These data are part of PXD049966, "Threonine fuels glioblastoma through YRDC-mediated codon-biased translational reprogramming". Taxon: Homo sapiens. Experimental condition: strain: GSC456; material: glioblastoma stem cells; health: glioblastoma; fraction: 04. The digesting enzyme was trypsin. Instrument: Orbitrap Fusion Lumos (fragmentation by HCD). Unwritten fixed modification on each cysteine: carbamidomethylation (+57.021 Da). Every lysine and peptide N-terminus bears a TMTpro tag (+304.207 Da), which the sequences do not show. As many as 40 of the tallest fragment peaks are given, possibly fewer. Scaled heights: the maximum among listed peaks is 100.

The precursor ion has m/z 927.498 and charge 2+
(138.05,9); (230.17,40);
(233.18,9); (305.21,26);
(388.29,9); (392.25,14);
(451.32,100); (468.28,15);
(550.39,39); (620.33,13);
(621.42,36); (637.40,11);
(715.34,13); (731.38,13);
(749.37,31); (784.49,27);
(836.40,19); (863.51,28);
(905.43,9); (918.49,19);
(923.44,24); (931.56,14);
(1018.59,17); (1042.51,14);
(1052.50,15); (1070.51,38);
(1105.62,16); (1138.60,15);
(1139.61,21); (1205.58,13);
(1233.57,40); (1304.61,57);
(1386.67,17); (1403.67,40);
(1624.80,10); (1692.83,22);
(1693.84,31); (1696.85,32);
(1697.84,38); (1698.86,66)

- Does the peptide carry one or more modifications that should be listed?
  None to report.

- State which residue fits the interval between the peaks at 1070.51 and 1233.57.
  The residue mass of tyrosine (Y) is 163.06, which matches the gap of 163.06.

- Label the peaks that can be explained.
  - whole tag, 305.21
- b1, 392.25
- y1, 451.32
- y2, 550.39
- b3, 620.33
- y3, 621.42
- b4, 749.37
- y4, 784.49
- b5, 836.40
- b6-H2O, 905.43
- p-H2O^2+, 918.49
- b6, 923.44
- y5, 931.56
- y6, 1018.59
- a7, 1042.51
- b7-H2O, 1052.50
- b7, 1070.51
- y7, 1105.62
- a8, 1205.58
- b8, 1233.57
- b9, 1304.61
- b10, 1403.67

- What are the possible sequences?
  SNNESSFYAVK [near certain, 99%]

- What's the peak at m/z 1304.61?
  The annotation at m/z 1304.61 is b9, which stands for the first 9 residues (SNNESSFYA), charge 1+.

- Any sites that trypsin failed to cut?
  No missed cleavages.